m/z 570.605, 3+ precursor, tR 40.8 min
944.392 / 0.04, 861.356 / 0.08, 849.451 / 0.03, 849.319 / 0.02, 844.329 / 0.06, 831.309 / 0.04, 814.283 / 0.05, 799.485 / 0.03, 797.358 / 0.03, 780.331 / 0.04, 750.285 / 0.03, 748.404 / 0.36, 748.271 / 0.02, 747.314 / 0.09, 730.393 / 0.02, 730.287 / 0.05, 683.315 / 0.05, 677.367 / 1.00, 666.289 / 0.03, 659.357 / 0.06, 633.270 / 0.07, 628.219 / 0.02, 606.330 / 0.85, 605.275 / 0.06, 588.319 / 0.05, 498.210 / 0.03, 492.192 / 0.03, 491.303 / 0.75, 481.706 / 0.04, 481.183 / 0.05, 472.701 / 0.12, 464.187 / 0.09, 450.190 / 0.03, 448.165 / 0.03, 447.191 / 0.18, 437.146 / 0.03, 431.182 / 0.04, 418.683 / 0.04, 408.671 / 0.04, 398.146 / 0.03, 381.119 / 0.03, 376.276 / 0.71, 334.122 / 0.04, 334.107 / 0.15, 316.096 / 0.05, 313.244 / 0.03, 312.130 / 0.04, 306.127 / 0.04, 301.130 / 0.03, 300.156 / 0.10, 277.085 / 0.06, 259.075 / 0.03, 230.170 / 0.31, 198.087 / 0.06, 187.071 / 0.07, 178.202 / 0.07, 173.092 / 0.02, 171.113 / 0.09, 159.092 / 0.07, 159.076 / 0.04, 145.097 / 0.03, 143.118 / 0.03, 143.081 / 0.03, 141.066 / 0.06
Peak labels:
143.081 int AA
143.118 a2
145.097 int TA-CO
159.076 int GE-CO
159.092 immonium W
171.113 b2
173.092 int TA
187.071 int GE
230.170 whole tag
259.075 int EM[Oxidation]-H2O
277.085 int EM[Oxidation]
300.156 b3
301.130 int WN
306.127 int M[Oxidation]W-CO
316.096 int GEM[Oxidation]-H2O
334.107 int GEM[Oxidation]
334.122 int M[Oxidation]W
376.276 y1
447.191 b4
448.165 int M[Oxidation]WN
491.303 y2
588.319 y3-H2O
605.275 a5
606.330 y3
633.270 b5
659.357 y4-H2O
677.367 y4
683.315 b6-CH4SO
730.287 b6-NH3
730.393 y5-H2O
747.314 b6
748.404 y5
797.358 b7-CH4SO
844.329 b7-NH3
849.451 y6
861.356 b7
944.392 b8-H2O
Candidate: LGEM[Oxidation]WNNTAADDK[TMT6plex] - confident
PTMs: oxidation on M4 and a TMT 6/10/11-plex tag on K13; Share of listed intensity explained: 84%; Neutral mass: 1708.793 Da; Residues whose order the peaks leave open: L1-G2

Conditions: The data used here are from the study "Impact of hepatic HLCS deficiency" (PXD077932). The sample is from Mus musculus. Sample conditions: run type: fraction series; material: liver; genotype: Hlcs floxed; time: 24 h fasted; tmt mix: eGFP-injected control and iCre-injected Hlcs liver knockout; fraction: 7. The digest was prepared with trypsin. MS2 spectra: HCD, acquired on Orbitrap Fusion Lumos.